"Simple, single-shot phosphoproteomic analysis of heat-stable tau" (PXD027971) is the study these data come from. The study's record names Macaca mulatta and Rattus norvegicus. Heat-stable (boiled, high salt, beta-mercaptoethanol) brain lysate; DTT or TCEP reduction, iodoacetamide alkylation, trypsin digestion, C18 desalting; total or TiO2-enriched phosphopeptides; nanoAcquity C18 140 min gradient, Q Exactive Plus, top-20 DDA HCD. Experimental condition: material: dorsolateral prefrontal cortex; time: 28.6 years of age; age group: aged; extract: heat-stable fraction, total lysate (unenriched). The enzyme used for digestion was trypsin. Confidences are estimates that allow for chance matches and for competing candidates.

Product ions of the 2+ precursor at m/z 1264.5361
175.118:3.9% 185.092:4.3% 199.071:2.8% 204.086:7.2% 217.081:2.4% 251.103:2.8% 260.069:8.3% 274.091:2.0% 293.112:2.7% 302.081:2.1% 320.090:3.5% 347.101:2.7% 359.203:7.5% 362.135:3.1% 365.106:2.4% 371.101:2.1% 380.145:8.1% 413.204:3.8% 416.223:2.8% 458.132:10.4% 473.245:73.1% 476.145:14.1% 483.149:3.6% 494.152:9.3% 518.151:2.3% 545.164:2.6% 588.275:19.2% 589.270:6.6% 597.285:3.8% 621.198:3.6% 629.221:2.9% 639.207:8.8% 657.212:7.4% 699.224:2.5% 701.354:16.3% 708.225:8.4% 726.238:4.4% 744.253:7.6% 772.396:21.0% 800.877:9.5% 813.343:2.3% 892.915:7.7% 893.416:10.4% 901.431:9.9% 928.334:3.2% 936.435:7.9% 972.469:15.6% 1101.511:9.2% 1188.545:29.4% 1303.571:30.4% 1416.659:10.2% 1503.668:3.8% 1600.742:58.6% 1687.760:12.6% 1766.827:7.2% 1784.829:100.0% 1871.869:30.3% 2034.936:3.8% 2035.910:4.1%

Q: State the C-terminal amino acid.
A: Arginine, symbol R.

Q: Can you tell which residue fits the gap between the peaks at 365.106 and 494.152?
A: Taking the difference yields 129.046, in agreement with glutamate (E), residue mass 129.043.

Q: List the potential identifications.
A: {"SSCSEYSPSPSLDSEAEALDGGPSR": "almost certain"}

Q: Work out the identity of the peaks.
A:
- y1, 175.118
- internal SP, 185.092
- internal SE-H2O, 199.071
- internal SE, 217.081
- internal YS, 251.103
- b3-H2O, 260.069
- internal EY, 293.112
- internal CSE-H2O, 302.081
- internal CSE, 320.090
- b4-H2O, 347.101
- y3, 359.203
- internal SEY-H2O, 362.135
- b4, 365.106
- internal SEY, 380.145
- internal PSLD, 413.204
- y4, 416.223
- y5, 473.245
- b5-H2O, 476.145
- internal CSEY, 483.149
- b5, 494.152
- y6, 588.275
- internal PSPSLD, 597.285
- a6, 629.221
- b6-H2O, 639.207
- b6, 657.212
- y7, 701.354
- b7-H2O, 726.238
- b7, 744.253
- y8, 772.396
- y16(2+), 800.877
- y18(2+), 892.915
- y18(2+) iso1, 893.416
- y9, 901.431
- b9, 928.334
- y19(2+), 936.435
- y10, 972.469
- y11, 1101.511
- y12, 1188.545
- y13, 1303.571
- y14, 1416.659
- y15, 1503.668
- y16, 1600.742
- y17, 1687.760
- y18-H2O, 1766.827
- y18, 1784.829
- y19, 1871.869
- y20, 2034.936

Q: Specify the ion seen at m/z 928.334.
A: What appears at m/z 928.334 is b9, namely the first 9 residues (SSCSEYSPS), charge 1+.

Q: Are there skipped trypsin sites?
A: No.

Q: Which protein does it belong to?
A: Zinc finger piccolo-type domain-containing protein (EGK_11633, G7MIM0, Macaca mulatta), residues 1135 to 1159; number of other genes with the same peptide: 1.

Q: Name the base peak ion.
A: The ion at m/z 1784.829 is y18, corresponding to the last 18 residues (PSPSLDSEAEALDGGPSR), charge 1+.